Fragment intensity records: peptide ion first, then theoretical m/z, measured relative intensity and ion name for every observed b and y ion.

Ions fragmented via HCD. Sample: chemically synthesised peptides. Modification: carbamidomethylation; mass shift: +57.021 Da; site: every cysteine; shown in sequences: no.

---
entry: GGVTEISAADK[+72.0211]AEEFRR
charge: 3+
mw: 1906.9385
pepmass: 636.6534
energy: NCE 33
masses: [115.050, 175.119, 214.119, 315.166, 444.209, 478.288, 504.267, 561.781, 597.299, 607.331, 632.818, 676.334, 732.876, 797.397, 807.411, 847.921, 897.455, 1007.527]
heights: [20, 219, 139, 96, 56, 46, 511, 50, 117, 39, 204, 1000, 998, 494, 17, 950, 16, 33]
label: ["b2", "y1", "b3", "b4", "b5", "y3", "y7++", "y8++", "y9++", "y4", "y10++", "y11++", "y12++", "y13++", "y6", "y14++", "y15++", "y7"]

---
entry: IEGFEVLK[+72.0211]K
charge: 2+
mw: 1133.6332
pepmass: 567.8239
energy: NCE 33
masses: [147.113, 243.134, 300.155, 347.229, 418.250, 447.224, 460.313, 559.381, 576.266, 675.335, 688.424, 835.492, 892.514, 1021.556]
heights: [120, 458, 141, 529, 13, 38, 376, 254, 72, 39, 233, 89, 1000, 433]
label: ["y1", "b2", "b3", "y2", "y6++", "b4", "y3", "y4", "b5", "b6", "y5", "y6", "y7", "y8"]

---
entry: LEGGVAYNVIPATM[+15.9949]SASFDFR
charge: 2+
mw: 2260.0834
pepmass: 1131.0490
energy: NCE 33
masses: [175.119, 243.134, 300.155, 322.187, 357.177, 437.214, 456.245, 527.282, 671.315, 690.346, 742.352, 804.389, 829.384, 903.457, 1077.467, 1113.594, 1245.557, 1358.641, 1457.709, 1571.752, 1734.816]
heights: [345, 117, 42, 1000, 124, 63, 86, 58, 82, 57, 95, 62, 109, 86, 60, 52, 751, 192, 59, 102, 48]
label: ["y1", "b2", "b3", "y2", "b4", "y3", "b5", "b6", "y5", "b7", "y6", "b8", "y7", "b9", "y9", "b11", "y11", "y12", "y13", "y14", "y15"]

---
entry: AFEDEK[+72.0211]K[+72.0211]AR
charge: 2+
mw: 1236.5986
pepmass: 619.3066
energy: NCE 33
masses: [175.119, 219.113, 246.156, 323.698, 348.155, 388.219, 445.733, 446.272, 463.182, 510.254, 532.251, 583.788, 592.225, 646.388, 775.431, 792.341, 890.458, 1019.500, 1166.569]
heights: [157, 368, 249, 21, 23, 13, 13, 338, 28, 5, 10, 20, 6, 298, 325, 7, 877, 1000, 28]
label: ["y1", "b2", "y2", "y4++", "b3", "y5++", "y6++", "y3", "b4", "y7++", "b8++", "y8++", "b5", "y4", "y5", "b6", "y6", "y7", "y8"]

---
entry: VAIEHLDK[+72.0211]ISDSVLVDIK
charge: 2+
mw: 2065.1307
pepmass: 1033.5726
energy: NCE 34
masses: [147.113, 171.113, 260.197, 284.197, 375.224, 413.239, 474.292, 546.308, 550.298, 587.376, 647.338, 663.382, 686.445, 690.854, 773.477, 778.409, 827.457, 888.504, 891.978, 975.536, 978.525, 1091.609, 1178.642, 1288.736, 1293.668, 1380.701, 1403.763, 1479.769, 1516.847, 1592.853, 1806.948]
heights: [735, 190, 1000, 132, 691, 95, 360, 48, 720, 275, 70, 447, 80, 244, 185, 500, 104, 77, 48, 421, 908, 770, 72, 192, 298, 331, 269, 136, 210, 173, 94]
label: ["y1", "b2", "y2", "b3", "y3", "b4", "y4", "b9++", "b5", "y5", "b11++", "b6", "y6", "b12++", "y7", "b7", "y14++", "y8", "y15++", "y9", "b8", "b9", "b10", "y11", "b11", "b12", "y12", "b13", "y13", "b14", "b16"]